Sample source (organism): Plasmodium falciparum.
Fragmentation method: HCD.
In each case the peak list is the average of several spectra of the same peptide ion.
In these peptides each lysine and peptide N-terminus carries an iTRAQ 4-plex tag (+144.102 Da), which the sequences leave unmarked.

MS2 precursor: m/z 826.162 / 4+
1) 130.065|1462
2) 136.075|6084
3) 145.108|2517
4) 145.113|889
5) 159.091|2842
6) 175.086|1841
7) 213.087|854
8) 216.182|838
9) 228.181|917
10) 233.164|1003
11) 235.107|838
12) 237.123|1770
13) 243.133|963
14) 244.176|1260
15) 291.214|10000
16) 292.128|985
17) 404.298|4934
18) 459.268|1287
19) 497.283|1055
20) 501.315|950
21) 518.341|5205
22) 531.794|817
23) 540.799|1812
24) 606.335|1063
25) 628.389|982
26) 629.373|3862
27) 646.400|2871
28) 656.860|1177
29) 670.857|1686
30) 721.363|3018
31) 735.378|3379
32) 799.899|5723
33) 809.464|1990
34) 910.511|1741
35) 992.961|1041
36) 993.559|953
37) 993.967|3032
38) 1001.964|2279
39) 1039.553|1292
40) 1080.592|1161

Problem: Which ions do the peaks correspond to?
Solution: y1 291.214; y2 404.298; y3 518.341; y4 646.400; y5 809.464; y6 910.511; y7 1039.553; b1 244.176; b3 459.268; b4 606.335; b5 721.363; b6 993.559; b6 2+ 497.283; b7 1080.592; b7 2+ 540.799; b9 2+ 670.857; b10 2+ 735.378; b11 2+ 799.899; b14 2+ 1001.964; y3-NH3 501.315; y4-H2O 628.389; y4-NH3 629.373; b7-H2O 2+ 531.794; b14-H2O 2+ 992.961; a1 216.182; int. LE 243.133; int. YQ 292.128; imm Y 136.075; imm W 159.091; tag ion 145.108

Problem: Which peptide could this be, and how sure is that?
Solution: VTNFDKSPYEEW[Oxidation]SDFLETYQNLK, probability 99%

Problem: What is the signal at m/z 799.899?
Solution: The ion at m/z 799.899 is b11 2+, corresponding to the first 11 residues (VTNFDKSPYEE), charge 2+.